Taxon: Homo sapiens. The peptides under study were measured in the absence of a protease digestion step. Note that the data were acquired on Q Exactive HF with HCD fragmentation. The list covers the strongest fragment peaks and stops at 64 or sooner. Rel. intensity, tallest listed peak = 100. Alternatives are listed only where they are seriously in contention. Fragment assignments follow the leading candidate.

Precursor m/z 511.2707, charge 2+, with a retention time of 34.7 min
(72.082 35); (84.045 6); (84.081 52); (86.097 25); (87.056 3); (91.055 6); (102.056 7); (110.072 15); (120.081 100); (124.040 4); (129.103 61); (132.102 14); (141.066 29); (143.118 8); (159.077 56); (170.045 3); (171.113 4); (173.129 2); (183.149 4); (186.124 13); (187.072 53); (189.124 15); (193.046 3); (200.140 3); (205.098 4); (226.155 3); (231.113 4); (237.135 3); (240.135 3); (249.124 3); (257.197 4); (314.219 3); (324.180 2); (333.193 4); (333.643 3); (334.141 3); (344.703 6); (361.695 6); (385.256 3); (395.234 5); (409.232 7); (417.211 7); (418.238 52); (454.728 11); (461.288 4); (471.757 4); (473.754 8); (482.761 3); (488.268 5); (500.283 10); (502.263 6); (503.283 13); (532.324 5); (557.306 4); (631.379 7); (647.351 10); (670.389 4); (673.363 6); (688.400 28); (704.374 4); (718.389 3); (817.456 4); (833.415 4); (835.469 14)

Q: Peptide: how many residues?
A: 10 residues long.

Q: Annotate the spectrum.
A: 132.102 -> y1 | 189.124 -> y2 | 503.283 -> y5 | 631.379 -> y6 | 688.400 -> y7 | 344.703 -> y7^2+ | 835.469 -> y8 | 418.238 -> y8^2+ | 482.761 -> y9^2+ | 187.072 -> b2 | 334.141 -> b3 | 647.351 -> b6 | 324.180 -> b6^2+ | 718.389 -> b7 | 833.415 -> b8 | 417.211 -> b8^2+ | 171.113 -> y2-H2O | 670.389 -> y7-H2O | 817.456 -> y8-H2O | 409.232 -> y8-H2O^2+ | 473.754 -> y9-H2O^2+ | 159.077 -> a2 | 502.263 -> prec-H2O^2+ | 186.124 -> int(GK) | 200.140 -> int(KA) | 205.098 -> int(FG) | 257.197 -> int(KK) | 314.219 -> int(GKK) | 333.193 -> int(FGK) | 385.256 -> int(GKKA) | 461.288 -> int(FGKK) | 84.045 -> immonium E-H2O | 84.081 -> immonium K-NH3 | 86.097 -> immonium L/I | 102.056 -> immonium E | 120.081 -> immonium F

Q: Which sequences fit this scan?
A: GEFGKKADGL
ID confidence: 0.99

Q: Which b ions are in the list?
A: b2, b3, b6, b7 and b8.